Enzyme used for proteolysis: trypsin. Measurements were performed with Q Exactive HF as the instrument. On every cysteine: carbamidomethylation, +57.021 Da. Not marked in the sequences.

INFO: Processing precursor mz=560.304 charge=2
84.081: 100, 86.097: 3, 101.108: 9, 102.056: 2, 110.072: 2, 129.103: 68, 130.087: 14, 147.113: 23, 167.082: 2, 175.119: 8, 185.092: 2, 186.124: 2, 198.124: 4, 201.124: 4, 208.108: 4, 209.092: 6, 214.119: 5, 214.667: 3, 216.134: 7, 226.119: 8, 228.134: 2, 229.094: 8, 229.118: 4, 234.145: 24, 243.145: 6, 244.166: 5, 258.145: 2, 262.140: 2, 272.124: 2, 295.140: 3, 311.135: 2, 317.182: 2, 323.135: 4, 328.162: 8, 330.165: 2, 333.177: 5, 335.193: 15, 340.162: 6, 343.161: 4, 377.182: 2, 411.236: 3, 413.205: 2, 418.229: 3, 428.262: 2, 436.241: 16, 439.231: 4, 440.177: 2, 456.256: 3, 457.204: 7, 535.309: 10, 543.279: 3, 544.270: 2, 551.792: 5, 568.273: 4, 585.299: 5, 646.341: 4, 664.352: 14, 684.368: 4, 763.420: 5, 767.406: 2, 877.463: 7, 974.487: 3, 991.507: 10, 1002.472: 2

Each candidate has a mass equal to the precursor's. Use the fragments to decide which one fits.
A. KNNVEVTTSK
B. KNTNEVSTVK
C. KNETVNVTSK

Candidate A.

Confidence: 99%
Peak labels: 147.113 y1 | 234.145 y2 | 335.193 y3 | 436.241 y4 | 535.309 y5 | 664.352 y6 | 763.420 y7 | 877.463 y8 | 439.231 y8 2+ | 991.507 y9 | 243.145 b2 | 456.256 b4 | 585.299 b5 | 684.368 b6 | 129.103 y1-H2O | 130.087 y1-NH3 | 216.134 y2-H2O | 317.182 y3-H2O | 418.229 y4-H2O | 646.341 y6-H2O | 974.487 y9-NH3 | 226.119 b2-NH3 | 340.162 b3-NH3 | 568.273 b5-NH3 | 767.406 b7-H2O | 101.108 a1 | 428.262 a4 | 551.792 p-NH3 2+ | 186.124 internal NV-CO | 201.124 internal VT | 214.119 internal NV | 229.094 internal NN | 229.118 internal VE | 328.162 internal NNV | 330.165 internal EVT | 343.161 internal NVE | 457.204 internal NNVE | 84.081 imm. K-NH3 | 102.056 imm. E